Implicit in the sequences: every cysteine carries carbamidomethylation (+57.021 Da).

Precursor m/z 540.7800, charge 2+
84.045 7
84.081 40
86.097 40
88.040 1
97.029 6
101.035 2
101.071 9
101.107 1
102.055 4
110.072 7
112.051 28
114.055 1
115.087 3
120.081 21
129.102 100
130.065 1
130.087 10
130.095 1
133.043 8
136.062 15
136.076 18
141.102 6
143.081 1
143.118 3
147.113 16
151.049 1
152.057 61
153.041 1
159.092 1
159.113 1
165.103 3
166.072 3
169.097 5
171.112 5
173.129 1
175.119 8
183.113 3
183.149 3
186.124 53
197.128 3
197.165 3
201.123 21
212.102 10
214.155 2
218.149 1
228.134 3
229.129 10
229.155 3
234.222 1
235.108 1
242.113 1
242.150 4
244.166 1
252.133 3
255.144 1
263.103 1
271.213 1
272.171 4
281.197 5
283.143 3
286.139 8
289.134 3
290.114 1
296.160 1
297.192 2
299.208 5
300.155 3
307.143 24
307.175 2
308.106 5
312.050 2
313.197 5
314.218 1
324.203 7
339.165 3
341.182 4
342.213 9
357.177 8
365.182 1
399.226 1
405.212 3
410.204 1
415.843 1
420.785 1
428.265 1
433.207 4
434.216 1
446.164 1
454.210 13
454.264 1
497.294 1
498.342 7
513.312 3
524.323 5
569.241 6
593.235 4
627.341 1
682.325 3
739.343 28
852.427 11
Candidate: [Carbamyl]-GKIGLDFCK (99%)
Chemical formula: C47H77N13O14S
Calculated monoisotopic mass: 1079.5434 Da
Mass error: +1.9 ppm
Explained intensity: 50%
Bonds covered: 8 of 8
Observed mass: 1079.545 Da
Order not shown by the fragments: none
Peak identities: 129.102 -> y1-H2O+, 86.097 -> Imm-L/I, 84.081 -> Imm-K-NH3, 739.343 -> y6+, 307.143 -> y2+, 120.081 -> Imm-F, 147.113 -> y1+, 454.210 -> y3+, 852.427 -> y7+, 130.087 -> y1-NH3+, 229.129 -> b2+, 212.102 -> b2-NH3+, 342.213 -> b3+, 286.139 -> GLD internal, 133.043 -> Imm-C(cam), 324.203 -> b3-H2O+, 569.241 -> y4+, 299.208 -> KIG internal, 433.207 -> GLDF internal, 289.134 -> y2-H2O+, 682.325 -> y5+, 101.035 -> b1+, 399.226 -> IGLD internal, 101.107 -> Imm-K, 314.218 -> a3+, 88.040 -> Imm-D, 627.341 -> b6+, 290.114 -> y2-NH3+

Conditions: The sample material stems from Homo sapiens. Sample conditions: material: lung tissue; clinical group: lung squamous cell carcinoma tumor; method: label-free LC-MS/MS, Q Exactive, basic reversed-phase fractionation; fraction: bRPLC fraction 05. enzyme=trypsin. The peptide ions were fragmented by HCD.